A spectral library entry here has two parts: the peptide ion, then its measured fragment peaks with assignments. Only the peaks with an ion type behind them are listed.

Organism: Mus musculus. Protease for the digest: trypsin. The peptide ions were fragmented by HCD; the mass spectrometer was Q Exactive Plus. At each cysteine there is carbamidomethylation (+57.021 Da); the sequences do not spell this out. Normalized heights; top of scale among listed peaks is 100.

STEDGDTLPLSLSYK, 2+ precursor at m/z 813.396
```text
129.102 [7%] "y1-18"
130.086 [4%] "y1-17"
136.075 [23%] "imm(Y)"
147.112 [8%] "y1"
161.092 [11%] "a2"
171.076 [23%] "b2-18"
183.149 [4%] "LP-28 internal"
187.144 [4%] "TL-28 internal"
189.087 [15%] "b2"
211.144 [4%] "LP internal"
215.138 [3%] "TL internal"
227.066 [4%] "ED-18 internal"
231.097 [4%] "TE internal"
245.076 [4%] "ED internal"
251.103 [5%] "SY internal"
280.165 [3%] "PLS-18 internal"
298.176 [5%] "PLS internal"
300.118 [13%] "b3-18"
310.176 [7%] "y2"
346.124 [4%] "TED internal"
389.131 [4%] "DGDT internal"
397.207 [17%] "y3"
415.146 [3%] "b4-18"
417.125 [4%] "EDGD internal"
433.156 [4%] "b4"
498.292 [5%] "PLSLS internal"
510.292 [9%] "y4"
597.325 [17%] "y5"
688.239 [4%] "b7-18"
807.460 [100%] "y7"
920.547 [16%] "y8"
1021.592 [16%] "y9"
1136.622 [7%] "y10"
1193.639 [15%] "y11"
1308.667 [16%] "y12"
1437.715 [5%] "y13"
```
Match probability: 99%

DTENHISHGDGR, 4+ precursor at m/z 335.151
```text
102.056 [22%] "imm(E)"
110.072 [100%] "imm(H)"
112.087 [11%] "imm(R-17)"
175.119 [42%] "y1"
189.087 [19%] "a2"
232.140 [56%] "y2"
271.128 [19%] "y5^2+"
293.479 [18%] "y8^3+"
314.647 [15%] "y6^2+"
347.169 [10%] "y3"
371.185 [18%] "y7^2+"
404.191 [52%] "y4"
439.716 [11%] "y8^2+"
628.279 [28%] "y6"
```
Match probability: 99%

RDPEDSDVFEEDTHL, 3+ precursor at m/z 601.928
```text
251.152 [5%] "y2-18"
269.161 [21%] "y2"
272.134 [11%] "b2"
370.210 [11%] "y3"
485.233 [7%] "y4"
498.233 [9%] "b4"
596.268 [6%] "y10^2+"
613.253 [17%] "b5"
614.276 [20%] "y5"
700.298 [4%] "b6"
725.304 [8%] "y6-18"
743.319 [19%] "y6"
759.305 [5%] "b13-18^2+"
798.305 [5%] "b7-17"
815.315 [100%] "b7"
914.385 [25%] "b8"
```
Match probability: 99%

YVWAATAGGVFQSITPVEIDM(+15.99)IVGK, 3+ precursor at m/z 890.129
```text
197.128 [14%] "PV internal"
198.087 [9%] "QS-18 internal"
201.123 [13%] "SI internal"
204.134 [26%] "y2"
216.098 [4%] "QS internal"
235.144 [37%] "a2"
258.124 [15%] "WA internal"
263.139 [28%] "b2"
276.133 [25%] "FQ internal"
302.172 [5%] "SIT internal"
303.201 [15%] "y3"
326.170 [21%] "PVE internal"
329.160 [13%] "WAA internal"
416.289 [5%] "y4"
439.253 [9%] "PVEI internal"
449.216 [19%] "b3"
520.254 [34%] "b4"
554.284 [11%] "PVEID internal"
558.801 [31%] "y10^2+"
563.321 [23%] "y5"
591.292 [19%] "b5"
609.323 [15%] "y11^2+"
614.346 [12%] "y6-64"
674.331 [17%] "b6-18"
678.346 [16%] "y6"
692.342 [12%] "b6"
727.435 [8%] "y7-64"
745.364 [15%] "b7-18"
791.431 [23%] "y7"
802.380 [9%] "b8-18"
859.420 [10%] "b9-18"
877.421 [16%] "b9"
920.474 [29%] "y8"
958.471 [13%] "b10-18"
976.483 [17%] "b10"
1019.548 [15%] "y9"
1052.598 [53%] "y10-64"
1116.596 [100%] "y10"
1153.645 [24%] "y11-64"
1217.647 [56%] "y11"
1417.752 [10%] "y13"
```
Match probability: 99%

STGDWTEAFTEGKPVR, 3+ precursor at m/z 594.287
```text
159.091 [99%] "imm(W)"
161.092 [69%] "a2"
171.076 [40%] "b2-18"
175.119 [100%] "y1"
189.087 [58%] "b2"
371.239 [66%] "y3"
556.357 [65%] "y5"
685.403 [47%] "y6"
786.446 [83%] "y7"
933.517 [60%] "y8"
1004.553 [46%] "y9"
1133.594 [32%] "y10"
```
Match probability: 99%

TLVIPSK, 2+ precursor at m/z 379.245
```text
70.066 [10%] "imm(P)"
72.081 [11%] "imm(V)"
74.061 [12%] "a1"
84.081 [15%] "imm(K-17)"
86.097 [100%] "imm(L/I)"
129.102 [11%] "y1-18"
130.086 [5%] "y1-17"
147.113 [10%] "y1"
185.165 [4%] "LV-28 internal"
187.144 [43%] "a2"
213.159 [2%] "LV internal"
215.139 [9%] "b2"
234.144 [4%] "y2"
313.186 [3%] "y3-18"
331.197 [34%] "y3"
444.282 [5%] "y4"
543.352 [5%] "y5"
```
Match probability: 99%